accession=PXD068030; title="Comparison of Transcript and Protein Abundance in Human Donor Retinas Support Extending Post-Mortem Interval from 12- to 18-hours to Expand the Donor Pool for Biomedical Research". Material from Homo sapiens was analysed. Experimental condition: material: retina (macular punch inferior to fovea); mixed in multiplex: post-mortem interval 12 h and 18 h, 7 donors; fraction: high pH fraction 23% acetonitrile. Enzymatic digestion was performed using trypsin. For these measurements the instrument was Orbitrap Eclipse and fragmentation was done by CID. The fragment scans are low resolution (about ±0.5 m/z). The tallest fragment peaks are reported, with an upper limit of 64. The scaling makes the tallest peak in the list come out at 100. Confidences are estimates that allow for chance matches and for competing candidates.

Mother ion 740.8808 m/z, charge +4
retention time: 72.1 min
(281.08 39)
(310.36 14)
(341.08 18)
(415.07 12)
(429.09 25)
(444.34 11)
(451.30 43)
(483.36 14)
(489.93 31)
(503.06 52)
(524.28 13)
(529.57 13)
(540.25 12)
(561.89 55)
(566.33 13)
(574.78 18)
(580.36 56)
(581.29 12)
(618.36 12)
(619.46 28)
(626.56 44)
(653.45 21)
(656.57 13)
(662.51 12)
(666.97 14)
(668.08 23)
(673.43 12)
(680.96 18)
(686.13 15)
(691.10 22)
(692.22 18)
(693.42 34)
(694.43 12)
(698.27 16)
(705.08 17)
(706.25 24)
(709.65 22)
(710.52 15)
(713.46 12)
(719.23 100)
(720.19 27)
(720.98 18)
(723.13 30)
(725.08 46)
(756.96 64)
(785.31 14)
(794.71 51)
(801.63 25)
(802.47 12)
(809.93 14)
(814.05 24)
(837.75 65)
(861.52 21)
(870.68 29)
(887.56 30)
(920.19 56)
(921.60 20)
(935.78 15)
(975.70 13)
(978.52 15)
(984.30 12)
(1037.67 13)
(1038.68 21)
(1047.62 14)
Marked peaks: 451.30 -> y1; 580.36 -> y2; 693.42 -> y3; 921.60 -> y5; 920.19 -> y12²⁺; 561.89 -> b7²⁺; 870.68 -> b12²⁺; 626.56 -> b13³⁺; 719.23 -> b15³⁺; 756.96 -> b16³⁺; 794.71 -> b17³⁺; 837.75 -> b18³⁺; 668.08 -> b9²⁺ or y8²⁺; 814.05 -> b11²⁺ or y10²⁺; 581.29 -> y2 13C; 694.43 -> y3 13C
Rank 1: (+304.21)-VAM(+15.99)SHFEPN(+0.98)EYIHYDLLEK(+304.21) (0.90)
Modifications: a TMTpro tag on the N-terminus, oxidation on M3, deamidation on N9 and a TMTpro tag on K19; Molecular formula: C123[13C]14H204N26[15N]4O40S; Error: +0.6 ppm; Explained intensity: 43%; Backbone bonds with an ion: 8 of 18; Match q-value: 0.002; Species: Homo sapiens; Order not shown by the fragments: V1-E7, P8-I12